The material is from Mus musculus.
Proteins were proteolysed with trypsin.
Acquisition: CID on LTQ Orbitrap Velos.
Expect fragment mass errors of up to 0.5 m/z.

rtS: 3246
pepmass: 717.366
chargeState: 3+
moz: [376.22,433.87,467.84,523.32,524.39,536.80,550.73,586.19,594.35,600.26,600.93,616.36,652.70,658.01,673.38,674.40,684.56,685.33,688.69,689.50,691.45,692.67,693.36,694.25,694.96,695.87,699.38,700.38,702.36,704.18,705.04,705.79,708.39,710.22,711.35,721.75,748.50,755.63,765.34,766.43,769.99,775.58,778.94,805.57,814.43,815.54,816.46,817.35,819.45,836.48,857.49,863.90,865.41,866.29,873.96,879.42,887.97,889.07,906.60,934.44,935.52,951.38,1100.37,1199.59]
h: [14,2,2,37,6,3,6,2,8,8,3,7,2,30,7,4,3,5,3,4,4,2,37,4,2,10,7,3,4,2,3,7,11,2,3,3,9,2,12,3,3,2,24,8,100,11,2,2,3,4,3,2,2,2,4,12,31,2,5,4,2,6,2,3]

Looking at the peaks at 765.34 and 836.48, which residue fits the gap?
Spacing 71.14 -> alanine (A), residue mass 71.04.

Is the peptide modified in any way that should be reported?
Yes. What should be reported: a TMT 6/10/11-plex tag on the N-terminus, N-ethylmaleimide on C6 and a TMT 6/10/11-plex tag on K15.

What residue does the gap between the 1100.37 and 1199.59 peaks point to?
The distance between the peaks is 99.22, which fits the residue mass of valine (V), 99.07.

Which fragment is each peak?
376.22 -> y1, 523.32 -> y2, 524.39 -> y2 M+1, 550.73 -> b7++, 594.35 -> y3, 600.26 -> b8++, 658.01 -> b9++, 693.36 -> b10++, 708.39 -> y4, 721.75 -> b11++, 765.34 -> y5, 766.43 -> y5 M+1, 778.94 -> b12++, 805.57 -> b13-H2O++, 814.43 -> b13++, 819.45 -> y6-NH3, 836.48 -> y6, 887.97 -> b14++, 934.44 -> y7-NH3, 935.52 -> y7-NH3 M+1, 951.38 -> y7, 1100.37 -> b7, 1199.59 -> b8

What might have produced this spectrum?
* (tmt)-HDAATC(nem)FVDAGNAFK(tmt) 99%